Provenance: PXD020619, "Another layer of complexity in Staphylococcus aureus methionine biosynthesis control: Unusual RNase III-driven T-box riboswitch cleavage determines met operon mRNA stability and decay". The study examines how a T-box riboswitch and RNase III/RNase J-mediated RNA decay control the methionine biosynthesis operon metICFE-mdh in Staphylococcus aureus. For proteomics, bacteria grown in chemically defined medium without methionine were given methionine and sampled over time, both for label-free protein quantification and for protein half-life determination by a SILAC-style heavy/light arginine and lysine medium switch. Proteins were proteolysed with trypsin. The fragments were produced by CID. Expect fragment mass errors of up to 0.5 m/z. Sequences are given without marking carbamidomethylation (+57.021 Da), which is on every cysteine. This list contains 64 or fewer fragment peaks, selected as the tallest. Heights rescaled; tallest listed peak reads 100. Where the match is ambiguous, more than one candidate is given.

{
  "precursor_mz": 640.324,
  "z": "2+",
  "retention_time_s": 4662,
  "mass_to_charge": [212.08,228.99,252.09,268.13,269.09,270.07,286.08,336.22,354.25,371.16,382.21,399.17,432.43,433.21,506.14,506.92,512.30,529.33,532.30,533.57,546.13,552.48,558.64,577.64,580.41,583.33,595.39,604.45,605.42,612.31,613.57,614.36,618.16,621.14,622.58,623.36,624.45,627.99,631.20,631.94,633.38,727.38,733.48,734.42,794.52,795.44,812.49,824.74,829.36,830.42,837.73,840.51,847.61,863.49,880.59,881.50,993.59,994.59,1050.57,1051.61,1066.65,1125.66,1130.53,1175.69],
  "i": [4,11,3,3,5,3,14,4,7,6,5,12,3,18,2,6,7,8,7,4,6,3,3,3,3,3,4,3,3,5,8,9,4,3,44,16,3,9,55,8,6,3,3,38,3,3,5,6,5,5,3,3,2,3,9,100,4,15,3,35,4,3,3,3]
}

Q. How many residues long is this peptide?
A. 11 amino acid residues.

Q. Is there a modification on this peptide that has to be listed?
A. Yes, record a heavy SILAC label on K11.

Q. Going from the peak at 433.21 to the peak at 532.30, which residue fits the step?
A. The spacing of 99.09 matches valine (V), whose residue mass is 99.07.

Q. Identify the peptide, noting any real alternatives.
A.
- NNGLFTTVYDK[Label:13C(6)15N(2)] | near certain, 99%

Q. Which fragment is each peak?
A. 212.08 = b(2)-NH3; 228.99 = b(2); 252.09 = y(2)-H2O; 268.13 = b(3)-H2O; 269.09 = b(3)-NH3; 286.08 = b(3); 371.16 = a(4); 382.21 = b(4)-NH3; 399.17 = b(4); 433.21 = y(3); 529.33 = b(5)-NH3; 532.30 = y(4); 583.33 = y(10) 2+; 631.20 = precursor-H2O 2+; 633.38 = y(5); 734.42 = y(6); 829.36 = b(8)-H2O; 863.49 = y(7)-H2O; 881.50 = y(7); 994.59 = y(8); 1051.61 = y(9); 1125.66 = b(10)

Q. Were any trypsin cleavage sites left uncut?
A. Missed sites: 0.